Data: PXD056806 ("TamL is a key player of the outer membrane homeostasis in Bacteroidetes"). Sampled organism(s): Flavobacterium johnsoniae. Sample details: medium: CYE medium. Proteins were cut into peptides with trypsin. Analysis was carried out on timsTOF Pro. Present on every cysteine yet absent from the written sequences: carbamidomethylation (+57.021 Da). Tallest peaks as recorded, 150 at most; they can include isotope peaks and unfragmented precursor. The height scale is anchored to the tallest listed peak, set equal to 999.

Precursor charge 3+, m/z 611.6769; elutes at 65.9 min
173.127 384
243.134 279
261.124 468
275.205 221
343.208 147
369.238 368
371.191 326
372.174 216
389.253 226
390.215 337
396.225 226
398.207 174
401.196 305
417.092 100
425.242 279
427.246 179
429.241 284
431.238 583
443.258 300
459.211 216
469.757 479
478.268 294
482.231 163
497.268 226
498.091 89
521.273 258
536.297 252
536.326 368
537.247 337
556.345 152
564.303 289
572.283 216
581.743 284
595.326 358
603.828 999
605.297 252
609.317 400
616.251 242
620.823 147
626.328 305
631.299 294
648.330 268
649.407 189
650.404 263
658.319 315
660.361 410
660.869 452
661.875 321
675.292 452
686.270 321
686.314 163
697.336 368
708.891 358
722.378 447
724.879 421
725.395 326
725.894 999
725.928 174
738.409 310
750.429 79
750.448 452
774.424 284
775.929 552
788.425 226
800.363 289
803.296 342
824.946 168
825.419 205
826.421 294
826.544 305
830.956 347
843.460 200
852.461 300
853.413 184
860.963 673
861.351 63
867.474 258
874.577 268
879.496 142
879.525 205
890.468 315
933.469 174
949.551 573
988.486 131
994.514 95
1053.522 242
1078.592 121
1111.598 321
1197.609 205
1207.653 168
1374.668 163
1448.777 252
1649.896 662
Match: IATVELEQAQTLFNKK
Certainty: 99%
PTMs: none | Elemental formula: C82H137N21O26 | Share of listed intensity explained: 21% | Backbone bonds with an ion: 11 of 15 | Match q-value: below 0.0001 | Residues whose order the peaks leave open: I1-A2, E7-Q8, A9-Q10
Peak labels:
m/z 275.205: y2
m/z 389.253: y3
m/z 536.326: y4
m/z 649.407: y5
m/z 750.448: y6
m/z 949.551: y8
m/z 603.828: y10^2+
m/z 660.361: y11^2+
m/z 1448.777: y12
m/z 724.879: y12^2+
m/z 774.424: y13^2+
m/z 824.946: y14^2+
m/z 431.238: y7-NH3^2+
m/z 738.409: b7-H2O
m/z 660.869: y11^2+ 13C